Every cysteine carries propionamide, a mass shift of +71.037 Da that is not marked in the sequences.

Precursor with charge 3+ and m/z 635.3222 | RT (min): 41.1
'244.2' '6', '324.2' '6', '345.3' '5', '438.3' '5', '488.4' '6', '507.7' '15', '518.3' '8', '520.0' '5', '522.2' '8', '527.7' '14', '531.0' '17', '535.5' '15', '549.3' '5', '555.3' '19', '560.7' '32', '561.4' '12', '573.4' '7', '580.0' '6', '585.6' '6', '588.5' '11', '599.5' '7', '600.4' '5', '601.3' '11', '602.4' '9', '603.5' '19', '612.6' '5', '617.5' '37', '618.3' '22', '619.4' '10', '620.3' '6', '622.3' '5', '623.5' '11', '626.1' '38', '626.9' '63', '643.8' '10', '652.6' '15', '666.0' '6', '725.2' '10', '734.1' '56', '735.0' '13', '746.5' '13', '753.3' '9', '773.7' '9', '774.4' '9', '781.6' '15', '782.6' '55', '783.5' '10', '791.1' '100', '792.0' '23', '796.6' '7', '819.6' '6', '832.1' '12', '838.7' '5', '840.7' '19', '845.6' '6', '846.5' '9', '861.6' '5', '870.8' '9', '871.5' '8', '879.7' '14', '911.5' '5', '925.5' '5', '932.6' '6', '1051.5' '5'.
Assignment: [-17.0265]-QIVNYQDKWEENKVK (high)
Chemical formula: C86H130N22O27; Theoretical neutral mass: 1902.9476 Da; Mass error: -1.5 ppm; Share of listed intensity explained: 40%; Bond coverage: 11 of 14; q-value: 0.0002; Measured neutral mass: 1902.945 Da
Annotated peaks:
- 324.2: b3+
- 438.3: b4+
- 488.4: y4+
- 527.7: y12+++
- 531.0: y8++
- 560.7: y13+++
- 588.5: y9++
- 599.5: y5-H2O+
- 601.3: b5+
- 617.5: y5+
- 652.6: y10++
- 734.1: y11++
- 746.5: y6+
- 791.1: y12++
- 840.7: y13++
- 879.7: b14++
- 932.6: y7+

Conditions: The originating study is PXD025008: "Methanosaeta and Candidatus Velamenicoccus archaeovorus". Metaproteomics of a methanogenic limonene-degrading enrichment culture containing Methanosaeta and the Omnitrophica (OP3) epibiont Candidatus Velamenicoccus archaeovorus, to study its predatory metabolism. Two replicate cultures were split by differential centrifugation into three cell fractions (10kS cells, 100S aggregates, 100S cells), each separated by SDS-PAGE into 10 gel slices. Sample details: run type: fraction series; organism: Methanosaeta and Candidatus Velamenicoccus archaeovorus (enrichment culture); material: cells; medium: methanogenic medium with limonene as carbon source; extract: 10 000 S pellet (10kS cells); fraction: gel slice 02. The proteins were cleaved with trypsin. The spectra come from LTQ Orbitrap Velos, and fragmentation was by CID. Fragment tolerance: 0.5 m/z.